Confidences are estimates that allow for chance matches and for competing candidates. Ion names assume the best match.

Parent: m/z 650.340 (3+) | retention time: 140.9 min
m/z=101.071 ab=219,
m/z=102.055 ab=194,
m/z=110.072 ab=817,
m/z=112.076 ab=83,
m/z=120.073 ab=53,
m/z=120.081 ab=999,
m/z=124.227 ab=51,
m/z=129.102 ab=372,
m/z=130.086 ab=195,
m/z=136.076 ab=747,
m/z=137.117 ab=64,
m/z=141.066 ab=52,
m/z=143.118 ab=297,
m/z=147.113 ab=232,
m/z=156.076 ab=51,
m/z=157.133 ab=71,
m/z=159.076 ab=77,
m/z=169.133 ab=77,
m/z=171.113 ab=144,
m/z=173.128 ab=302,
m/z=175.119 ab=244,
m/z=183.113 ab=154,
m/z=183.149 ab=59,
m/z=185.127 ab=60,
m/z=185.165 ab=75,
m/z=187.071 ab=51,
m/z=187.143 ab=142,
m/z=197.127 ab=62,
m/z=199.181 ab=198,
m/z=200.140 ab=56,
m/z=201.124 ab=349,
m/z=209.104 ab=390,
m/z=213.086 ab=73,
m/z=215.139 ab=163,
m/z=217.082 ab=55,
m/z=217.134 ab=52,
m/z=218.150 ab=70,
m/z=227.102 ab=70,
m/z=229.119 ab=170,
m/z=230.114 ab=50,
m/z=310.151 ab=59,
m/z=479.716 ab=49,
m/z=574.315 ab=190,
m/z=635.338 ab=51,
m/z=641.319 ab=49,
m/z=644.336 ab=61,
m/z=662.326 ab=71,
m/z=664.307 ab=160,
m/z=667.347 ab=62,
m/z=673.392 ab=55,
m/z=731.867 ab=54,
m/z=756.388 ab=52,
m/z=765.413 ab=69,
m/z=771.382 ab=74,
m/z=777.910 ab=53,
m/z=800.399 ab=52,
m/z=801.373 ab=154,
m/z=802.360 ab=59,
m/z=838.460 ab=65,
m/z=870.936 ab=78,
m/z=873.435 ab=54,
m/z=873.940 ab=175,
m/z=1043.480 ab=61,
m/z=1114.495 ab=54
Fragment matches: 102.055 = E immonium, 110.072 = H immonium, 175.119 = y1, 209.104 = b2, 310.151 = b3, 635.338 = y10²⁺, 644.336 = precursor-H2O³⁺, 662.326 = b7-H2O, 664.307 = y5, 801.373 = y6, 870.936 = y15²⁺, 1043.480 = y8
Peptide call: AHTVVGDLLELHC(cam)ESLR
Conf.: 0.90
PTMs: carbamidomethylation on C13
Explained intensity: 25%
Backbone bonds with an ion: 7 of 16
Neutral mass: 1947.998 Da

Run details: Organism(s): Homo sapiens. Conditions of this sample: material: formalin-fixed paraffin-embedded tumor tissue; clinical group: diffuse large B-cell lymphoma; mixed: patient tumor and super-SILAC cell line standard; extract: tryptic peptides, strong anion exchange fractionation. The digestion used trypsin. The fragmentation method was HCD.